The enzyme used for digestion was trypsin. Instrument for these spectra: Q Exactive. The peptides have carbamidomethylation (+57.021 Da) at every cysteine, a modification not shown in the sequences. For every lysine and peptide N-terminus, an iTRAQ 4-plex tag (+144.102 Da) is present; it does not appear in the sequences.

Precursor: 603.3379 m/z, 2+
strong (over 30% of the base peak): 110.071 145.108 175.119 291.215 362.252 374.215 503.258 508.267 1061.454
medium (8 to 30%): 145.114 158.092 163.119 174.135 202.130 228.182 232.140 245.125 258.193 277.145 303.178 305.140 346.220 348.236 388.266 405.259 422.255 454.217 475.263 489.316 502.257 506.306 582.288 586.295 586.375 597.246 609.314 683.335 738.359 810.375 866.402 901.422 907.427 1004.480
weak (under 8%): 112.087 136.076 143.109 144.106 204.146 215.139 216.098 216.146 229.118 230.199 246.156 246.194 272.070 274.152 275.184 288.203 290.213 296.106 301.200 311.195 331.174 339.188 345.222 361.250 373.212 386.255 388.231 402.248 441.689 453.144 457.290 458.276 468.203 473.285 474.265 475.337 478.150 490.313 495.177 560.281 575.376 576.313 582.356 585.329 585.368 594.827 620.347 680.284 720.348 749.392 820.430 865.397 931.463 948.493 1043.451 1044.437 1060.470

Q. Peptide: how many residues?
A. Length: 8 residues.

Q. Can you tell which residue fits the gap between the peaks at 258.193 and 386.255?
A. A residue mass of 128.059, that of glutamine (Q), matches the observed gap of 128.062.

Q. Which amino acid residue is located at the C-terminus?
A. K = lysine.

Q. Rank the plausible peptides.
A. IQAENTNK
How sure: 0.99
Alternative assignments: none found

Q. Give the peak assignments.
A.
ion	m/z
intact tag	145.108
a(1)	230.199
b(1)	258.193
y(1)	291.215
b(2)	386.255
y(2)-NH3	388.231
y(2)	405.259
b(3)	457.290
y(3)	506.306
prec-NH3^2+	594.827
y(4)	620.347
y(5)	749.392
y(6)	820.430
y(7)-NH3	931.463
y(7)	948.493

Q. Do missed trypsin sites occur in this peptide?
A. Zero missed sites.